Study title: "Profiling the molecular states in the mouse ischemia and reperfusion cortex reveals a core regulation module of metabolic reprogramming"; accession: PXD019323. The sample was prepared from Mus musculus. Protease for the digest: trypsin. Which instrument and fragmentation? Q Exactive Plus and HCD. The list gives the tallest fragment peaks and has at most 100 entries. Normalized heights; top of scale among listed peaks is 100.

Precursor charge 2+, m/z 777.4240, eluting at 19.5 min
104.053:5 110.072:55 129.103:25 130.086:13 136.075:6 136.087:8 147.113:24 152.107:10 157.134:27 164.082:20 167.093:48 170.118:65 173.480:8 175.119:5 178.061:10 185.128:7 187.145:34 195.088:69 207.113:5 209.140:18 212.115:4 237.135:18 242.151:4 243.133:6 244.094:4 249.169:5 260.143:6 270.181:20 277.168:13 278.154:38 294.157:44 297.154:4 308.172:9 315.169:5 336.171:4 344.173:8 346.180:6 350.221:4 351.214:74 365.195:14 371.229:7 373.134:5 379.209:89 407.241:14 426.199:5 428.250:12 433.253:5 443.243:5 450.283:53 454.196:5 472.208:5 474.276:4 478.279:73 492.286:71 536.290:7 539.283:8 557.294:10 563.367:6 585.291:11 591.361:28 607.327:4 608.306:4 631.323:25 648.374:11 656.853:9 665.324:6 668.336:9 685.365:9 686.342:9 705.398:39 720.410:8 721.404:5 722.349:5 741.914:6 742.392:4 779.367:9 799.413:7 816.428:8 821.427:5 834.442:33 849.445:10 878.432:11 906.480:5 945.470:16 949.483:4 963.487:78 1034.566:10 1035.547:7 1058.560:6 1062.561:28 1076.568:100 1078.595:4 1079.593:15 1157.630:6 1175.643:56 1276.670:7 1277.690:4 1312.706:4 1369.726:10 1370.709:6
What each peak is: Imm-M = 104.053; Imm-H = 110.072; y1-H2O = 129.103; y1-NH3 = 130.086; y1 = 147.113; a2 = 157.134; int GH-CO = 167.093; b2 = 185.128; int GH = 195.088; int HV-CO = 209.140; int HV = 237.135; b3 = 242.151; int IE = 243.133; int EGG = 244.094; y2-H2O = 260.143; y2 = 278.154; int GHV = 294.157; int IGH = 308.172; int K(hib)M = 346.180; int HVI = 350.221; a4 = 351.214; int GVK(hib) = 371.229; int EEGG = 373.134; b4 = 379.209; int IGHV = 407.241; int GGVK(hib) = 428.250; a5 = 450.283; y3-H2O = 474.276; b5 = 478.279; y3 = 492.286; a6 = 563.367; b6 = 591.361; y5 = 648.374; y11(2+) = 656.853; y12(2+) = 685.365; y6 = 705.398; b7 = 720.410; y13(2+) = 741.914; y7-H2O = 816.428; y7 = 834.442; b8 = 849.445; b9 = 906.480; b10-H2O = 945.470; b10 = 963.487; a11 = 1034.566; y9-H2O = 1058.560; b11 = 1062.561; y9 = 1076.568; y10-H2O = 1157.630; y10 = 1175.643; b12 = 1276.670; y11 = 1312.706; y12 = 1369.726
Best match: AIGHVIEEGGVK(hib)MK, highly likely, 90%
Modified residues: hydroxyisobutyrylation on K12; Elemental formula: C68H116N18O21S; Error: +3.3 ppm; Intensity explained: 74%; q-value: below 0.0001; From protein: Neuronal-specific septin-3 (Septin3, Q9Z1S5); Residues: 107-120; Precursor neutral mass: 1552.833 Da